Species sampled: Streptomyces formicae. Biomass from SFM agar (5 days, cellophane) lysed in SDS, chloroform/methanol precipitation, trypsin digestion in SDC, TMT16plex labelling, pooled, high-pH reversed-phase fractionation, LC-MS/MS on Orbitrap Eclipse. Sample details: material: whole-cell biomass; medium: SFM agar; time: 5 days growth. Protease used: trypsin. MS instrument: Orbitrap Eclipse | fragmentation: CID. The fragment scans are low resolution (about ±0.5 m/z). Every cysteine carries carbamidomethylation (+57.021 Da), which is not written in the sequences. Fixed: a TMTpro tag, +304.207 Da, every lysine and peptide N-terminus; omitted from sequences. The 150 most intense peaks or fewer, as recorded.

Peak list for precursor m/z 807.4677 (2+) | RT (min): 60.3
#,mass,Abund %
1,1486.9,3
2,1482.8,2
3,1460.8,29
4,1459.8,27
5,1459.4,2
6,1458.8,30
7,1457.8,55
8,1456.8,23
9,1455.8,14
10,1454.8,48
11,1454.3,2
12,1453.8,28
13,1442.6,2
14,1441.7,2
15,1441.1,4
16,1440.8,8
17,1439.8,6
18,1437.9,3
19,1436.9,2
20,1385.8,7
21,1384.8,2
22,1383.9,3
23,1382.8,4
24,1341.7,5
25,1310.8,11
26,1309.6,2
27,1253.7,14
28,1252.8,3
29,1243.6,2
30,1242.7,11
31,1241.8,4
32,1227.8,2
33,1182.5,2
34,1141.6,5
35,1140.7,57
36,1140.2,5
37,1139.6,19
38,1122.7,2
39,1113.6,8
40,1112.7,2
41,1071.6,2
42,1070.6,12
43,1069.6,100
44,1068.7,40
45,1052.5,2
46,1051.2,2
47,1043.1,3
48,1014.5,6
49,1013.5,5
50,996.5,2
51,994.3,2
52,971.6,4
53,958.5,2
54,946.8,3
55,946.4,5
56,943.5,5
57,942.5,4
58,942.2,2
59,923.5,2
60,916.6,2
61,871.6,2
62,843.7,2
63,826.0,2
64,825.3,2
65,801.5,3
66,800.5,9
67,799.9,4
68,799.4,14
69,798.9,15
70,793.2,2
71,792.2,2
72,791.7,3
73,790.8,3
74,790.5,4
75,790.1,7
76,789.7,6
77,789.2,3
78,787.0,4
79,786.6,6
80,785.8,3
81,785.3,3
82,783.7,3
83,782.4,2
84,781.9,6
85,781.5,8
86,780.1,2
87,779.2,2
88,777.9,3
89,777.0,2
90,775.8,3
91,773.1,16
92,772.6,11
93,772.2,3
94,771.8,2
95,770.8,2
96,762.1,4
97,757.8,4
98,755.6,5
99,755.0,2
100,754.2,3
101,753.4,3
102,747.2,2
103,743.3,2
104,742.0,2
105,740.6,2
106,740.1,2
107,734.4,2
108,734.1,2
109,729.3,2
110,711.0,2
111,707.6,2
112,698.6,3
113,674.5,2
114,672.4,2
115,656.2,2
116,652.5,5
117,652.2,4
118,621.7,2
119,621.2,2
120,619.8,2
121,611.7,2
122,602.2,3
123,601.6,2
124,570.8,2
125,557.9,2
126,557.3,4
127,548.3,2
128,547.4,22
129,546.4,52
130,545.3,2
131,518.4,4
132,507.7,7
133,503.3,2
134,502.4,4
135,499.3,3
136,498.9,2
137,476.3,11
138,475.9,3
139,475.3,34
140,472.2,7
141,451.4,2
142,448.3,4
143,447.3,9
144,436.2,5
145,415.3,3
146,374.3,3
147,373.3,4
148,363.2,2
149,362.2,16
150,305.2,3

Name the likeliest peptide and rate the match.
GIAPGNGAAVEVVR - very strong, 99%

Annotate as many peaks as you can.
y3	373.3
y4	502.4
y8	800.5
y10	971.6
y11	1068.7
y12	1139.6
y13	1252.8
b1	362.2
b2	475.3
b3	546.4
b8	942.5
b9	1013.5
b11	1241.8
b13	1439.8
b9-NH3	996.5
a2	447.3
a3	518.4
prec-NH3++	799.4
b1 isotope	363.2
y4 isotope	503.3
b3 isotope	547.4
y8 isotope	801.5

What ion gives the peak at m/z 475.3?
The ion b2 accounts for m/z 475.3: the first 2 residues (GI), charge 1+.

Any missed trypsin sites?
The peptide contains none.

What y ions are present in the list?
y3, y4, y8, y10, y11, y12 and y13.